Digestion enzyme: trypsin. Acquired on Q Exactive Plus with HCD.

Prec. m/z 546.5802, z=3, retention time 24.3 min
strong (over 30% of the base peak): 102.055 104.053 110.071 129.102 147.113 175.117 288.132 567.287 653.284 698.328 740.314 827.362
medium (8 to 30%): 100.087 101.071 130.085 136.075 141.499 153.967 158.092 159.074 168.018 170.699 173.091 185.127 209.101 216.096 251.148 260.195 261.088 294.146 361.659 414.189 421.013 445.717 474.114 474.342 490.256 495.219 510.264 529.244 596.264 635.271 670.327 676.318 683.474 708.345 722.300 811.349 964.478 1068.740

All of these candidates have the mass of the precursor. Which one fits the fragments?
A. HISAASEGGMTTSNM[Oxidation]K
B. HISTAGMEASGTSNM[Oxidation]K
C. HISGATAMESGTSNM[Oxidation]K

B fits best.

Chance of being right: 99%
Peaks accounted for:
* 102.055 = E immonium
* 104.053 = M immonium
* 110.071 = H immonium
* 129.102 = y(1)-H2O
* 130.085 = y(1)-NH3
* 147.113 = y(1)
* 159.074 = int AS
* 173.091 = int TA
* 216.096 = int ASG
* 251.148 = b(2)
* 261.088 = int ME
* 294.146 = y(2)
* 361.659 = y(7)-H2O++
* 414.189 = b(8)++
* 495.219 = y(4)
* 510.264 = b(5)
* 567.287 = b(6)
* 596.264 = y(5)
* 635.271 = y(6)-H2O
* 653.284 = y(6)
* 670.327 = a(7)
* 676.318 = y(7)-CH4SO
* 698.328 = b(7)
* 722.300 = y(7)-H2O
* 740.314 = y(7)
* 811.349 = y(8)
* 827.362 = b(8)